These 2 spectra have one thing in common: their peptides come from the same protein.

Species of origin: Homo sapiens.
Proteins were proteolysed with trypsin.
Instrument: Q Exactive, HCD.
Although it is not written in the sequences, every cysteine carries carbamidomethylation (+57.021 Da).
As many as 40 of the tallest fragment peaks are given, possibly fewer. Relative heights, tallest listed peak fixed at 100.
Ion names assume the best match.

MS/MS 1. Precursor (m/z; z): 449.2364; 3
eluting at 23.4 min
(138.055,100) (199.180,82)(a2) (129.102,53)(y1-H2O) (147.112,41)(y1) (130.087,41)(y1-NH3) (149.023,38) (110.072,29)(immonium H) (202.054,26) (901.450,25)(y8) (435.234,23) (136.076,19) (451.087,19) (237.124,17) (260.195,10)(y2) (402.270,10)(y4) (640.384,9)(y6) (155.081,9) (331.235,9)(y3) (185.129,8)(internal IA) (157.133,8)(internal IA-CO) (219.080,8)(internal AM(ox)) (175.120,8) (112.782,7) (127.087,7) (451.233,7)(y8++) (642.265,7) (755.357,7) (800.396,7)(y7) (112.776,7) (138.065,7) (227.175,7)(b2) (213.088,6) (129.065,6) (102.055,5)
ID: IIAM(ox)TCTHAALK
Estimated confidence: 99%

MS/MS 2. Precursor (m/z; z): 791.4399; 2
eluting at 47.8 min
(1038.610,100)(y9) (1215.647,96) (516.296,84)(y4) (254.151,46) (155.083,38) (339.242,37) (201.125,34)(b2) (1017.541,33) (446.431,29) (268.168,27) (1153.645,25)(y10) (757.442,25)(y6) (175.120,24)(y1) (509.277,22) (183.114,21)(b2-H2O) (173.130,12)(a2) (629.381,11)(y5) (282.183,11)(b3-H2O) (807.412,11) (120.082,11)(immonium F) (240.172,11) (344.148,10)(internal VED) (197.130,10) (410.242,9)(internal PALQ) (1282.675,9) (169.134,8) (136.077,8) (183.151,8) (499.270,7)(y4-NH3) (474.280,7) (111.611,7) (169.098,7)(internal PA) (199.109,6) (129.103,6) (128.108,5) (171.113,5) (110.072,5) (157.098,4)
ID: VTVEDPALQIPPFR
Estimated confidence: 99%

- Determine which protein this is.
  RNA helicase aquarius (AQR, O60306).

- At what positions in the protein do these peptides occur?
  VTVEDPALQIPPFR (735-748), IIAMTCTHAALK (1034-1045).

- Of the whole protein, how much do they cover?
  26/1485 residues (2%).